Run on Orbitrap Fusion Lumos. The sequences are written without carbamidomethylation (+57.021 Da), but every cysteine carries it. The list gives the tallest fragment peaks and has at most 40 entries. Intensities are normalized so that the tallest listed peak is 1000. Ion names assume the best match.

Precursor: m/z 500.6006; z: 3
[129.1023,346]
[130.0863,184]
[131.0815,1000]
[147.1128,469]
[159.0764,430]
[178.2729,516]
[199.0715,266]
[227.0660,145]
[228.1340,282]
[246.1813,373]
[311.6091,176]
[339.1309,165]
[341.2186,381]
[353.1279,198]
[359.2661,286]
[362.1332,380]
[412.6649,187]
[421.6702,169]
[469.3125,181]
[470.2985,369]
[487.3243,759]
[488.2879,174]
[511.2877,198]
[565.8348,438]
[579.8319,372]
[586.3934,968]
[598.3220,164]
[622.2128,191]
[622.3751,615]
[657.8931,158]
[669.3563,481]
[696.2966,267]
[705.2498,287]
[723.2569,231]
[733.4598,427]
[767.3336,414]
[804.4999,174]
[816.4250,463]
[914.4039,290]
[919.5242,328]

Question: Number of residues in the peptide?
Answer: Residues: 13.

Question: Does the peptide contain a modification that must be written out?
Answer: Yes. To report: phosphorylation on T4.

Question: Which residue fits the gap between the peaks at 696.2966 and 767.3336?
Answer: With a residue mass of 71.0371, alanine (A) matches the gap of 71.0370.

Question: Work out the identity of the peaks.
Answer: a2 at 131.0815, y5 at 586.3934, y4 at 487.3243, y11-H3PO4++ at 622.3751, b7-H3PO4 at 669.3563, y1 at 147.1128, b8-H3PO4 at 816.4250, y10-H3PO4++ at 565.8348, b2 at 159.0764, y6 at 733.4598, b7 at 767.3336, int VQI at 341.2186, y2 at 246.1813, y4-NH3 at 470.2985, y1-H2O at 129.1023, y8 at 919.5242, b8 at 914.4039, y3 at 359.2661, int VQ at 228.1340, b6 at 696.2966, y1-NH3 at 130.0863, y4-H2O at 469.3125, int FVQI at 488.2879, y7 at 804.4999, b6-H3PO4 at 598.3220, y12-H3PO4++ at 657.8931

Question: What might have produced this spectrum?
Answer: SALT(ph)KDAFVQIVK [0.99]

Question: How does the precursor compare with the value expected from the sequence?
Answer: Expected m/z 500.6005; deviation +0.2 ppm.

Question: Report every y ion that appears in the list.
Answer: y1, y2, y3, y4, y5, y6, y7 and y8.

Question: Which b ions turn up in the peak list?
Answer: b2, b6, b7 and b8.

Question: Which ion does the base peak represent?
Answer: Ion a2 is the peak at m/z 131.0815: the first 2 residues (SA), charge 1+, minus CO.